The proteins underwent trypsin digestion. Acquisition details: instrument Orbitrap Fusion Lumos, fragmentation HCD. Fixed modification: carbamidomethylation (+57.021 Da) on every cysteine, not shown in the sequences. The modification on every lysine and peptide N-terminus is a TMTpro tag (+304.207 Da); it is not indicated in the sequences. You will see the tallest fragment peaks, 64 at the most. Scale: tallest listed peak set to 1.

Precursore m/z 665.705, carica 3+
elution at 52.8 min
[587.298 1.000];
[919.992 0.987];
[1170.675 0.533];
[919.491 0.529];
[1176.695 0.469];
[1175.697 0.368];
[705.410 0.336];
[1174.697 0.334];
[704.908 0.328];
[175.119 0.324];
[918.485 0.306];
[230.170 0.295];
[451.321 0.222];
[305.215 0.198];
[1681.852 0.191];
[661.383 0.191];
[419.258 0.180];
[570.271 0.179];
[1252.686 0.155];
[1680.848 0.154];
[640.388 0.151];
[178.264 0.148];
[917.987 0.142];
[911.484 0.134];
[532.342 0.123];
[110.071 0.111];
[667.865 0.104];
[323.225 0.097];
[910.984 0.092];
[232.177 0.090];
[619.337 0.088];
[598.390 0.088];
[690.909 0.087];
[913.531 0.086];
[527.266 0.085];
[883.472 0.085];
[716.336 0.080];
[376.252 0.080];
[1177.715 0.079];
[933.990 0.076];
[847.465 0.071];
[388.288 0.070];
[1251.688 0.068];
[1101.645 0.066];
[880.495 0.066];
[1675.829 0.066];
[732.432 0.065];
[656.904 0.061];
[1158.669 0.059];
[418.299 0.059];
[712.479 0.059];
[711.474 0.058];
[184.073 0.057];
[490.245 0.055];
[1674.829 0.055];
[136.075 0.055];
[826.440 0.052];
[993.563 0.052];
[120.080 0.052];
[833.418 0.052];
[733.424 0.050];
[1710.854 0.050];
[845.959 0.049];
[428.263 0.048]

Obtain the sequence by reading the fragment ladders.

At charge 3+, a precursor m/z of 665.705 gives a neutral mass of 1994.093 Da.

The y-ion series, read from the C-terminus, with a start of 19.018 (water plus a proton):
y1 175.119: +156.101 = R
y 490.245: +315.126 = a gap that could be E + W
y 587.298: +97.053 = P
y 716.336: +129.038 = E
Taking the last y ion from MH+ leaves 1278.76 = a gap that this step does not resolve

b series | from N-terminus | start H+ (1.007):
b1 419.258: +418.251 = N with the terminal +304.21
b2 532.342: +113.084 = L/I
b3 661.383: +129.041 = E
b4 847.465: +186.082 = W

Given the precursor mass, the b ion at 847.465 and the y ion at 716.336 break bonds that are 432.31 apart: K(+304.21)

These steps get as far as NLEWKEP[315.126 Da]R, leaving the gaps open. L stands for leucine or isoleucine, which have the same mass.

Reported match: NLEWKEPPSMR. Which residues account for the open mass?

- PSM: calculated 315.125, observed 315.126
Whole peptide: calculated 1994.090 Da, measured 1994.093.

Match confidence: high
Annotation:
587.298 → y5
705.410 → b6^2 iso1
704.908 → b6^2
175.119 → y1
305.215 → intact tag
661.383 → b3
419.258 → b1
570.271 → y5-NH3
640.388 → b5^2
532.342 → b2
667.865 → y8^2
716.336 → y6
847.465 → b4
490.245 → y4